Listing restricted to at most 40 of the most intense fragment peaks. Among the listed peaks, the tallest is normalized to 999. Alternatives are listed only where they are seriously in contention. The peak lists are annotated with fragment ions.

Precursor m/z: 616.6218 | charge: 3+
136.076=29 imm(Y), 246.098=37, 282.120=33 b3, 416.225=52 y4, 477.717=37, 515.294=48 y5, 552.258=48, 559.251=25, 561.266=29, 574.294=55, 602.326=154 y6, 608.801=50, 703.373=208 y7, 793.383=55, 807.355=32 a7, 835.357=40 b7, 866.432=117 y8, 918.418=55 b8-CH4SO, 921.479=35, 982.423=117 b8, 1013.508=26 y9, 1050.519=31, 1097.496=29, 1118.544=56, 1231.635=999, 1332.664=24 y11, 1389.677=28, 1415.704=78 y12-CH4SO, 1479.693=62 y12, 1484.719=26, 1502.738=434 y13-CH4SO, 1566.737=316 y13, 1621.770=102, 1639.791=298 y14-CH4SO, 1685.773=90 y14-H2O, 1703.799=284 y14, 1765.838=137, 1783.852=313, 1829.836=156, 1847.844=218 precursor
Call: GSHSM(ox)RYFYTSVSRPG
Confidence in the match: confident
Elemental formula: C80H118N24O25S; Error: +0.8 ppm; Bond coverage: 10 of 15; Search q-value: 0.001; Protein match: HLA class I histocompatibility antigen, B alpha chain (HLA-B, P01889); Position in protein: 25-40; Taxon: Homo sapiens

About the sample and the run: Species of origin: Homo sapiens. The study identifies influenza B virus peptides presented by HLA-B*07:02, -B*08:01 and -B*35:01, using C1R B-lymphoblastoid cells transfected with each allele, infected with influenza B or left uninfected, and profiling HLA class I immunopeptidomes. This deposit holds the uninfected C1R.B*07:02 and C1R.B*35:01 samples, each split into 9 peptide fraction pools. Experimental condition: strain: C1R.B*07:02; material: B-lymphoblastoid cells; genotype: transfected with HLA-B*07:02; treatment: uninfected; extract: HLA class I peptides immunopurified with W6/32 antibody; fraction: pool 6. Data were acquired on peptides that had not been treated with a protease. Data were collected on Q Exactive.